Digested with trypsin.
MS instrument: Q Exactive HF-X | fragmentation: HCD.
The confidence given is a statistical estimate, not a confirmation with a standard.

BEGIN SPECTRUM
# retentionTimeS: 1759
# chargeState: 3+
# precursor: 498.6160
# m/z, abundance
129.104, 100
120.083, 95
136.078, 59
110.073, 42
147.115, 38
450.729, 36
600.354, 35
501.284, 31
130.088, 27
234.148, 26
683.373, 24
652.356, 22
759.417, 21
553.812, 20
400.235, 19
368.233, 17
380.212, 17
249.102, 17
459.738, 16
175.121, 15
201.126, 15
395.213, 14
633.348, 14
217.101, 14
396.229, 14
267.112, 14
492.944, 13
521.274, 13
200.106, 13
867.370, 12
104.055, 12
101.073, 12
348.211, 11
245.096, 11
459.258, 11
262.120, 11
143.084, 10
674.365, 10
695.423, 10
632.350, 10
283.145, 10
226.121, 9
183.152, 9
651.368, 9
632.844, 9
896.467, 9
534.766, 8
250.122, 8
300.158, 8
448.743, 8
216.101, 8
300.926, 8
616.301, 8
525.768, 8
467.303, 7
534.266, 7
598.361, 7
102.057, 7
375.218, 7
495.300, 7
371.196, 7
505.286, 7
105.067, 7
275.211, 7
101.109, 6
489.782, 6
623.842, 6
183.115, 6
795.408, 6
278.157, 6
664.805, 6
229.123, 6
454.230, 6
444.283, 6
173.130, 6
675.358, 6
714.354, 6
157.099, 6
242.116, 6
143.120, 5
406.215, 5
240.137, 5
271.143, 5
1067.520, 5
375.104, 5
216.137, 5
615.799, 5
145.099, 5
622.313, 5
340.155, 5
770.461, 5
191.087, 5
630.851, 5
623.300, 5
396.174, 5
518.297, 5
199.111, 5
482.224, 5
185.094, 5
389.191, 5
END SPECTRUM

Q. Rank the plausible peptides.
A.
1. KTGTPIHPM[+15.9949]APLSK [99%]

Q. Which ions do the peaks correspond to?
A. 101.109 a1, 104.055 M immonium, 110.073 H immonium, 129.104 y1-H2O, 130.088 y1-NH3, 147.115 y1, 216.137 y2-H2O, 234.148 y2, 348.211 y7-CH4SO^2, 371.196 b4-NH3, 380.212 y7^2, 444.283 y4, 448.743 y8^2, 492.944 precursor-NH3^3, 505.286 y9^2, 553.812 y10^2, 598.361 b6, 623.842 y12-H2O^2, 630.851 b12^2, 632.844 y12^2, 651.368 y13-CH4SO^2, 674.365 b13^2, 683.373 y13^2, 759.417 y7, 896.467 y8

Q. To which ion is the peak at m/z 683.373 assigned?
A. m/z 683.373: y13^2, the last 13 residues (TGTPIHPMAPLSK), charge 2+.